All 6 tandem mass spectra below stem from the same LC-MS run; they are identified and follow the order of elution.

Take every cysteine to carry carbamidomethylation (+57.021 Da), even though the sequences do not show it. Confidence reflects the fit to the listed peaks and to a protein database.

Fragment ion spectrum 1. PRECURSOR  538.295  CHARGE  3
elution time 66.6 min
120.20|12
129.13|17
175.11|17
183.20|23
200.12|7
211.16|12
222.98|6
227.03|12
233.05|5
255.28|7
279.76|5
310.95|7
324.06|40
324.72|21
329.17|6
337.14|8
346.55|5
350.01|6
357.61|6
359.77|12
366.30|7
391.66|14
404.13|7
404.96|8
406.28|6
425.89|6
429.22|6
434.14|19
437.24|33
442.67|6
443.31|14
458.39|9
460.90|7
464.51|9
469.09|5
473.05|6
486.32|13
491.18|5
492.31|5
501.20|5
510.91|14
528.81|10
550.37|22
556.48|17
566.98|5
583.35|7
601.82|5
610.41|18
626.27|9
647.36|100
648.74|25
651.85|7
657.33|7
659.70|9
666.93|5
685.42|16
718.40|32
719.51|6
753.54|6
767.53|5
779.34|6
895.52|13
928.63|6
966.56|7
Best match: AKEGGIEPLAPLFDR (99%)
Chemical formula: C73H117N19O22; Explained intensity: 51%; Bond coverage: 11 of 14; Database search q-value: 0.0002; Taxon: Methylorubrum extorquens; Residues whose order the peaks leave open: A1-K2, F13-D14
Annotated peaks: 175.11 [y1], 437.24 [y3], 550.37 [y4], 647.36 [y5], 324.06 [y5 2+], 718.40 [y6], 359.77 [y6 2+], 928.63 [y8], 200.12 [b2], 329.17 [b3], 443.31 [b5], 556.48 [b6], 685.42 [b7], 391.66 [b8 2+], 895.52 [b9], 966.56 [b10], 183.20 [b2-NH3], 120.20 [F immonium], 719.51 [y6 isotope]

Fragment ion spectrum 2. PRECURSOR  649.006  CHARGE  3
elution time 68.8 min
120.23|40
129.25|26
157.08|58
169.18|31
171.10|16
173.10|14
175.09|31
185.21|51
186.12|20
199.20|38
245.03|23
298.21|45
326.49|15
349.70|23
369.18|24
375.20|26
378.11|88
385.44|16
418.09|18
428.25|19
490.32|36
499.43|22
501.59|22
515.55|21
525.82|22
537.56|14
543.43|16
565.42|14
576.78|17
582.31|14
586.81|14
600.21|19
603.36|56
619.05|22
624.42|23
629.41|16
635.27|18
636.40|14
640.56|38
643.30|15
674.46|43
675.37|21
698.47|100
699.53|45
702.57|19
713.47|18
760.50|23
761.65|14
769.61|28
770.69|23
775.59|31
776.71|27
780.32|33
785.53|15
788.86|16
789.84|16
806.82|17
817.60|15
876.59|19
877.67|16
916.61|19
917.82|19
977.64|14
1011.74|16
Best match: ALLAPVACATTTTALDAER (99%)
Chemical formula: C82H141N23O29S; Explained intensity: 30%; Bond coverage: 12 of 18; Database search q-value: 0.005; Taxon: Methylorubrum extorquens; Residues whose order the peaks leave open: A1-L2, P5-V6, A7-T10, A17-E18
Annotated peaks: 175.09 [y1], 375.20 [y3], 490.32 [y4], 603.36 [y5], 674.46 [y6], 775.59 [y7], 876.59 [y8], 977.64 [y9], 788.86 [y15 2+], 185.21 [b2], 298.21 [b3], 369.18 [b4], 565.42 [b6], 157.08 [a2 or y1-H2O], 643.30 [precursor-H2O 3+], 675.37 [y6 isotope]

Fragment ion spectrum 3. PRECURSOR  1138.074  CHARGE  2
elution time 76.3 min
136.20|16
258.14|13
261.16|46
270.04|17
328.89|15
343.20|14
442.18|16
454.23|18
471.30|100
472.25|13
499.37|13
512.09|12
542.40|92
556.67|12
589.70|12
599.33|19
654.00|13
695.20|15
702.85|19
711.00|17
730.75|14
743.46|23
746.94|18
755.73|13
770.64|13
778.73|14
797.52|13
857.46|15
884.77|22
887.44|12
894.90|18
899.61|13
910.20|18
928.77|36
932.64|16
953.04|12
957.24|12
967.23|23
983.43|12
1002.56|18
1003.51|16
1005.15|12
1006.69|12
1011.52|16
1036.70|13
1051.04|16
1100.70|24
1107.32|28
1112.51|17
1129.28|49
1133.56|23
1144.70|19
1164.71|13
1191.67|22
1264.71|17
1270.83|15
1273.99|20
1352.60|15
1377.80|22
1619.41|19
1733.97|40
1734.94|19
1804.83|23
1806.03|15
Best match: GRDIGAGPYDDFLQIDAPINK (99%)
Chemical formula: C101H155N27O33; Explained intensity: 46%; Bond coverage: 10 of 20; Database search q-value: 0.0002; Residues whose order the peaks leave open: G1-I4, A6-Y9, D11-F12, I15-D16, P18-I19, N20-K21
Annotated peaks: 261.16 [y2], 471.30 [y4], 542.40 [y5], 770.64 [y7], 1011.52 [y9], 1273.99 [y11], 695.20 [y12 2+], 442.18 [b4], 499.37 [b5], 887.44 [b9], 1002.56 [b10], 1264.71 [b12], 1377.80 [b13], 1733.97 [b16], 1804.83 [b17], 599.33 [a7], 1100.70 [y20-H2O 2+ or b11-NH3], 1129.28 [precursor-H2O 2+], 136.20 [Y immonium], 472.25 [y4 isotope], 1734.94 [b16 isotope]

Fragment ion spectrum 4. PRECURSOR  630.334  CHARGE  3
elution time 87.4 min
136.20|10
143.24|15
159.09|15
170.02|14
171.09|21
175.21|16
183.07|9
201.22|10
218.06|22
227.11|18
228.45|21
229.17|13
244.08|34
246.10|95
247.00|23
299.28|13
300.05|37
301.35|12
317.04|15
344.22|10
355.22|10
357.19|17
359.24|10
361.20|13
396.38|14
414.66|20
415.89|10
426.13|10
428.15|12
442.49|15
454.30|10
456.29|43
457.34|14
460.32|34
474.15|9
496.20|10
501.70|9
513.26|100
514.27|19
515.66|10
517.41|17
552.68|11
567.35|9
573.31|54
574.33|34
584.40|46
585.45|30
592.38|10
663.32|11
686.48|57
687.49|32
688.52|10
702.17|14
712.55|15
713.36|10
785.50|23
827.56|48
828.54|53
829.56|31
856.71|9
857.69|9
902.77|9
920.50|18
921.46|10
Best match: NMATGASTADLAVILVDAR (99%)
Chemical formula: C79H137N23O28S; Explained intensity: 29%; Bond coverage: 8 of 18; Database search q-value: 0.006; Taxon: Methylorubrum extorquens; Residues whose order the peaks leave open: N1-A3, T4-L11, D17-A18
Annotated peaks: 175.21 [y1], 361.20 [y3], 460.32 [y4], 573.31 [y5], 686.48 [y6], 785.50 [y7], 317.04 [b3], 517.41 [b11 2+], 552.68 [b12 2+], 218.06 [a2], 229.17 [y2-NH3 or b2-NH3], 246.10 [b2 or y2], 687.49 [y6 isotope]

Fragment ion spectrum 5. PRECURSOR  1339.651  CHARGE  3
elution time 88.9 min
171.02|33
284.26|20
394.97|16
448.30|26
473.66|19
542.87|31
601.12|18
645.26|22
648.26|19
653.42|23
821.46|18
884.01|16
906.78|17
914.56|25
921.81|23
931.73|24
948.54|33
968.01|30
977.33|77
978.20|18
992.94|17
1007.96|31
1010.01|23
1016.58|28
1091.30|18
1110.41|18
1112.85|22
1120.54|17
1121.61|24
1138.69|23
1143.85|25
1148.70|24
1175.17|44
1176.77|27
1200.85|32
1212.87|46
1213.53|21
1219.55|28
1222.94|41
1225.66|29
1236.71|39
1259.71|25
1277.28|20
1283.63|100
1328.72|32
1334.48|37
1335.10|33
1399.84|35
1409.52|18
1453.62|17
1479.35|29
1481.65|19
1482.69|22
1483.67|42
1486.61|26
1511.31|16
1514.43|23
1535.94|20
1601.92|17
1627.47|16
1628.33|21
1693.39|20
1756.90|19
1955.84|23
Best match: VAANYGGNDEAANAFKAETGIPVFKFDVGDLASCEAGIK (90%)
Chemical formula: C177H270N46O59S; Explained intensity: 25%; Bond coverage: 11 of 38; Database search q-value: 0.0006; Residues whose order the peaks leave open: V1-A2, A3-K16, A17-E18, T19-I21, P22-V23, F24-K25, G29-D30, L31-A32, S33-K39
Annotated peaks: 948.54 [y9], 1120.54 [y11], 1219.55 [y12], 1334.48 [y13], 1481.65 [y14], 1756.90 [y16], 977.33 [y18 2+], 1112.85 [y21 2+], 1212.87 [y23 2+], 171.02 [b2], 1399.84 [b27 2+], 1627.47 [b32 2+], 1259.71 [b25-H2O 2+ or y36 3+], 1482.69 [y14 isotope]

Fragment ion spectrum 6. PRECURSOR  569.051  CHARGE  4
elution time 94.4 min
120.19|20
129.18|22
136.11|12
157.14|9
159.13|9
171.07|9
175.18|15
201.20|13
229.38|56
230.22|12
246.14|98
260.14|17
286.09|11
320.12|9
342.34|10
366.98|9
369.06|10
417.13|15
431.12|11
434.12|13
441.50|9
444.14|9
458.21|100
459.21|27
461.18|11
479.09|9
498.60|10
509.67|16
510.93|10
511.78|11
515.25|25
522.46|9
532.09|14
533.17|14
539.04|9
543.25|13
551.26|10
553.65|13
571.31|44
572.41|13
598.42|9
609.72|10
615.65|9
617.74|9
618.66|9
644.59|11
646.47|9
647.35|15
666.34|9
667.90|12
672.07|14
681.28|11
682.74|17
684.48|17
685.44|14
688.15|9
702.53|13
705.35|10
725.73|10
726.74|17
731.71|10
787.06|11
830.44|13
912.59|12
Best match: AKEELMQFDGLVVEILPDAR (90%)
Chemical formula: C101H165N25O32S; Explained intensity: 38%; Bond coverage: 5 of 19; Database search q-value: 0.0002; Taxon: Methylorubrum extorquens; Residues whose order the peaks leave open: A1-Q7, F8-V12, V13-E14, I15-D18
Annotated peaks: 175.18 [y1], 246.14 [y2], 684.48 [y6], 912.59 [y8], 830.44 [b7], 681.28 [b12 2+], 157.14 [y1-H2O], 229.38 [b4 2+ or y4 2+], 458.21 [y4 or b4], 571.31 [y5 or b5], 120.19 [F immonium]

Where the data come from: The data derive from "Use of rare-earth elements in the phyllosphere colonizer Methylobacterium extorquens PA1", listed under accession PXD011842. Source organism: Methylorubrum extorquens PA1. The peptides result from digestion with trypsin. Spectra from Orbitrap Fusion, fragmentation method HCD. Expect fragment mass errors of up to 0.5 m/z.